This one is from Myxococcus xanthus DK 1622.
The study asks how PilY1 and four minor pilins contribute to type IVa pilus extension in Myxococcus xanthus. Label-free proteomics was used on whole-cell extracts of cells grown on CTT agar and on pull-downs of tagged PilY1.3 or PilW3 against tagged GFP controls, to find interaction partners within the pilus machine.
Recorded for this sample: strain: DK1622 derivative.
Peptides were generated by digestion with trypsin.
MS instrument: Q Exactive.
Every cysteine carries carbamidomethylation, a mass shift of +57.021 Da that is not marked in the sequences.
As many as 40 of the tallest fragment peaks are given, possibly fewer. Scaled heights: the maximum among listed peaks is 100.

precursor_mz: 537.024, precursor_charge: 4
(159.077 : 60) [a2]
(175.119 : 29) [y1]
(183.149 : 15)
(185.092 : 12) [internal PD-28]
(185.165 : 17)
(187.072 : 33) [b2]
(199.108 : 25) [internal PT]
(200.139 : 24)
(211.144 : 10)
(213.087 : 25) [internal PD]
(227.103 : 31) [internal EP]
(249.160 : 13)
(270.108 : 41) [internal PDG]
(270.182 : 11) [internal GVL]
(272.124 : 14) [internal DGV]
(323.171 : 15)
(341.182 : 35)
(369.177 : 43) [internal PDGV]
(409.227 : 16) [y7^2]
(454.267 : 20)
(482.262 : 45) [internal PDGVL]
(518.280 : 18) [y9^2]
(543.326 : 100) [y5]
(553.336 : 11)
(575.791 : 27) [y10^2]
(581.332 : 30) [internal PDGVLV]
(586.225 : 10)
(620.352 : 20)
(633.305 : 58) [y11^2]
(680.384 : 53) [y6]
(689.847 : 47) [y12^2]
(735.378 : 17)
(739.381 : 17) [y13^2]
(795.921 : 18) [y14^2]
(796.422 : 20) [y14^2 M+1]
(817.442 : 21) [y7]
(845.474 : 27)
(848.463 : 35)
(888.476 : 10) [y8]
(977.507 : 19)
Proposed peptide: GEPDGVLVIDDFAHHPTAVR
P(correct): 99%
Molecular formula: C95H145N27O30; Explained intensity: 73%